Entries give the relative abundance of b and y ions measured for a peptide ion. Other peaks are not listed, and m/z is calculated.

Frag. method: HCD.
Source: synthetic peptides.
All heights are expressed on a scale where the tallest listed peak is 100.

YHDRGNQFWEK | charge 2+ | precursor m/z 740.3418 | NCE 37
147.1128 69 "y1"
276.1554 55 "y2"
301.1295 62 "b2"
369.1845 9 "y5^2"
416.1565 17 "b3"
436.1939 95 "b7^2"
462.2347 45 "y3"
509.7281 52 "b8^2"
572.2576 18 "b4"
609.3031 9 "y4"
658.8102 16 "y10^2"
667.2891 16 "b10^2"
743.3220 32 "b6"
871.3806 78 "b7"
1018.4490 100 "b8"
1064.5272 8 "y8"
1179.5542 16 "y9"
1204.5283 40 "b9"
1333.5708 21 "b10"

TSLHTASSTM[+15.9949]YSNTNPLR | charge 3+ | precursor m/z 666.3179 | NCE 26
175.1190 16 "y1"
189.0870 2 "b2"
288.2030 3 "y2"
357.6983 2 "y6^2"
385.2558 55 "y3"
393.1931 1 "b8^2"
401.2143 6 "y7^2"
439.2299 9 "b4"
443.7169 4 "b9^2"
482.7460 11 "y8^2"
499.2987 35 "y4"
517.2346 22 "b10^2"
540.2776 8 "b5"
556.2637 10 "y9^2"
598.7662 9 "b11^2"
600.3464 46 "y5"
606.7875 5 "y10^2"
611.3148 13 "b6"
642.2823 16 "b12^2"
698.3468 19 "b7"
714.3893 74 "y6"
749.8276 8 "b14^2"
779.8619 1 "y14^2"
785.3788 14 "b8"
801.4213 100 "y7"
806.8490 1 "b15^2"
848.3914 2 "y15^2"
886.4265 16 "b9"
948.4495 7 "y17^2"
964.4847 81 "y8"
1033.4619 42 "b10"
1111.5200 7 "y9"
1196.5253 9 "b11"
1283.5573 3 "b12"
1397.6002 1 "b13"

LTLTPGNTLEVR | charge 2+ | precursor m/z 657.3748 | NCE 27
175.1190 1 "y1"
215.1390 21 "b2"
274.1874 3 "y2"
328.2231 3 "b3"
403.2299 1 "y3"
429.2708 15 "b4"
443.2431 32 "y8^2"
493.7669 13 "y9^2"
516.3140 1 "y4"
526.3235 1 "b5"
550.3090 1 "y10^2"
600.8328 1 "y11^2"
617.3617 2 "y5"
697.3879 1 "b7"
731.4046 1 "y6"
788.4261 5 "y7"
798.4356 1 "b8"
885.4789 100 "y8"
986.5266 17 "y9"
1040.5623 1 "b10"
1099.6106 9 "y10"
1200.6583 1 "y11"

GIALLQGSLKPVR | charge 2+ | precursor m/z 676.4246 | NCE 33
171.1128 28 "b2"
175.1190 33 "y1"
242.1499 100 "b3"
355.2340 49 "b4"
371.2401 50 "y3"
442.7693 14 "y8^2"
468.3181 12 "b5"
499.3113 31 "y9^2"
555.8533 20 "y10^2"
591.3719 11 "y11^2"
612.4191 12 "y5"
699.4512 16 "y6"
756.4727 100 "y7"
884.5312 84 "y8"
997.6153 67 "y9"
1110.6993 13 "y10"
1181.7365 10 "y11"

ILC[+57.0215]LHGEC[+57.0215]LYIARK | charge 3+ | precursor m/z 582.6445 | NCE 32
147.1128 6 "y1"
227.1754 17 "b2"
244.1712 4 "y4^2"
303.2139 5 "y2"
325.7029 6 "y5^2"
374.2510 23 "y3"
382.2449 2 "y6^2"
387.2061 10 "b3"
462.2602 3 "y7^2"
487.3351 42 "y4"
492.2255 4 "b8^2"
555.2922 10 "y9^2"
623.8217 68 "y10^2"
637.3490 3 "b5"
650.3984 48 "y5"
680.3637 20 "y11^2"
760.3790 100 "y12^2"
763.4825 9 "y6"
816.9211 68 "y13^2"
823.4131 7 "b7"
923.5131 11 "y7"
983.4437 17 "b8"
1052.5558 6 "y8"
1096.5278 8 "b9"
1109.5771 34 "y9"
1246.6361 11 "y10"
1259.5912 3 "b10"
1359.7202 1 "y11"

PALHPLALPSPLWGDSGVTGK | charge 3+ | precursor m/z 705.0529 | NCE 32
147.1128 8 "y1"
169.0972 6 "b2"
204.1343 17 "y2"
258.6501 1 "b5^2"
282.1812 17 "b3"
305.1819 40 "y3"
315.1921 9 "b6^2"
332.1690 1 "y7^2"
350.7107 43 "b7^2"
404.2504 6 "y4"
407.2527 24 "b8^2"
419.2401 45 "b4"
453.7194 11 "y9^2"
455.7791 13 "b9^2"
461.2718 11 "y5"
499.2951 14 "b10^2"
510.2614 2 "y10^2"
516.2929 4 "b5"
547.8215 14 "b11^2"
548.3038 38 "y6"
558.7878 69 "y11^2"
604.3635 6 "b12^2"
629.3770 8 "b6"
650.8303 13 "y13^2"
663.3308 17 "y7"
697.4032 4 "b13^2"
700.4141 38 "b7"
707.3723 2 "y14^2"
720.3522 100 "y8"
725.9139 2 "b14^2"
813.4981 85 "b8"
906.4316 93 "y9"
910.5509 2 "b9"
997.5829 35 "b10"
1019.5156 18 "y10"
1116.5684 26 "y11"
1203.6005 7 "y12"
1207.7197 21 "b12"
1300.6532 7 "y13"

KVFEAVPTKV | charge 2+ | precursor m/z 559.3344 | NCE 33
118.0863 1 "y1"
228.1707 12 "b2"
246.1812 36 "y2"
337.6972 1 "b6^2"
347.2289 9 "y3"
375.2391 5 "b3"
436.7475 1 "b8^2"
444.2816 100 "y4"
445.7527 1 "y8^2"
500.7949 1 "b9^2"
504.2816 4 "b4"
543.3501 8 "y5"
575.3188 12 "b5"
614.3872 7 "y6"
674.3872 38 "b6"
743.4298 6 "y7"
771.4399 2 "b7"
872.4876 12 "b8"
890.4982 26 "y8"
989.5666 7 "y9"
1000.5826 1 "b9"

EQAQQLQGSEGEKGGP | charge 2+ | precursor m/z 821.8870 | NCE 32
116.0706 25 "y1"
173.0921 11 "y2"
230.1135 9 "y3"
258.1085 35 "b2"
329.1456 15 "b3"
358.2085 50 "y4"
457.2041 12 "b4"
487.2511 8 "y5"
544.2725 38 "y6"
585.2627 14 "b5"
673.3151 16 "y7"
698.3468 18 "b6"
760.3472 18 "y8"
817.3687 100 "y9"
945.4272 39 "y10"
1058.5112 60 "y11"
1186.5698 24 "y12"
1314.6284 11 "y13"
1385.6655 15 "y14"

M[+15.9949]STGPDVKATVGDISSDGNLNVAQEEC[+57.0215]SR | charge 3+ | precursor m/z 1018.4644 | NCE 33
175.1190 18 "y1"
235.0747 25 "b2"
262.1510 9 "y2"
336.1224 4 "b3"
393.1439 7 "b4"
422.1816 20 "y3"
551.2242 29 "y4"
638.2979 8 "b13^2"
680.2668 33 "y5"
704.2920 6 "b7"
808.3254 34 "y6"
879.3625 100 "y7"
903.4241 13 "b9"
978.4309 35 "y8"
1004.4717 10 "b10"
1092.4739 58 "y9"
1103.5402 12 "b11"
1205.5579 19 "y10"
1275.5885 16 "b13"
1319.6008 9 "y11"
1376.6223 18 "y12"
1388.6726 10 "b14"
1491.6493 9 "y13"
1578.6813 10 "y14"
1665.7133 8 "y15"